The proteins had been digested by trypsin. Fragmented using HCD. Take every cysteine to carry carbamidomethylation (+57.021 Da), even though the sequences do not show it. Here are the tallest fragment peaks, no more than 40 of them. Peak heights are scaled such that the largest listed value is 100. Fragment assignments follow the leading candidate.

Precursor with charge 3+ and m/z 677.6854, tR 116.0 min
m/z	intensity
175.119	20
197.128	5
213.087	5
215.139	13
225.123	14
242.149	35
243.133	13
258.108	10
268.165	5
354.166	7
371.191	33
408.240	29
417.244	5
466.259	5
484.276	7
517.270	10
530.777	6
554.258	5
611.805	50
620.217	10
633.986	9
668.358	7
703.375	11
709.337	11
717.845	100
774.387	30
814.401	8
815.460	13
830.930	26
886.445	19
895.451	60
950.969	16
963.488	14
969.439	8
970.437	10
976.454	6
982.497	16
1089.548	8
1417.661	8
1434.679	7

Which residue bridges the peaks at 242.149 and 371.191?
Between the peaks lies a gap of 129.042, matching glutamate (E), for which the residue mass is 129.043.

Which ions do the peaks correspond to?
{"y1 +R": 175.119, "y3 +IE": 417.244, "y6 2+ +IRE": 408.240, "y9 2+ +YED": 611.805, "y11 +PD": 1434.679, "y11 2+": 717.845, "y12 2+ +I": 774.387, "y13 2+ +I": 830.930, "y14 2+ +E": 895.451, "b2 +IQ": 242.149, "b3 +E": 371.191, "b4 +I": 484.276, "y11-NH3": 1417.661, "y11-NH3 2+": 709.337, "y14-H2O 2+": 886.445, "y15-NH3 2+": 950.969, "b2-NH3": 225.123, "b3-NH3": 354.166, "internal PD": 213.087, "internal EI-CO": 215.139, "internal EI": 243.133, "internal QE": 258.108, "internal PDYED": 620.217}

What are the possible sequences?
1. IQEIIPDYEDIREIER: almost certain

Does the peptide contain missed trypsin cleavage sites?
Yes, 1; the enzyme did not cut after R12.

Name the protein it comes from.
FHA domain-containing protein (B9G79_15955, A0A1Z3NBW1, Bdellovibrio bacteriovorus), residues 399 to 414.